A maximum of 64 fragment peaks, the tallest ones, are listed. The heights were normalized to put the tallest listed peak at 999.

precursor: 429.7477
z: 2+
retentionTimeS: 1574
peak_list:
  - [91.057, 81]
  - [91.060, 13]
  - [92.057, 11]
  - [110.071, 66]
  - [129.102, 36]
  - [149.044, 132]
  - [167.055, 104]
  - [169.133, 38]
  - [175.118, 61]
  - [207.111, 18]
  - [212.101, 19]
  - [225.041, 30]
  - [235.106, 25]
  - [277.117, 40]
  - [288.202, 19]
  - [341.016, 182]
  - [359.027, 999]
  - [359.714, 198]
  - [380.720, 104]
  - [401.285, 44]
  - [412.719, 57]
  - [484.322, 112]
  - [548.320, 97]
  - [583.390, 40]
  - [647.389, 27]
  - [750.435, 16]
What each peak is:
y1 +R 175.118
y2 +I 288.202
y3 +L 401.285
y4 +M(+15.99) 548.320
y5 +V 647.389
b2 +NP 212.101
y4-CH4SO 484.322
y5-CH4SO 583.390
Peptide: NPVM(+15.99)LIR, good
PTMs: oxidation on M4 | Molecular formula: C37H67N11O10S | Calculated mass: 857.4793 Da | Intensity explained: 16% | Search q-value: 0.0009 | Order not shown by the fragments: N1-P2

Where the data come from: Taxonomy: Mycolicibacterium smegmatis. Recorded for this sample: material: cells; genotype: CarD-FLAG; treatment: anhydrotetracycline induction; dose: 1 ng/mL anhydrotetracycline; time: stationary phase (24 h); medium: Middlebrook 7H9 with 0.2% glycerol and 0.05% Tween 80; extract: anti-FLAG immunoprecipitation eluate. The digesting enzyme was trypsin. MS2 spectra: HCD, acquired on Orbitrap Fusion Lumos.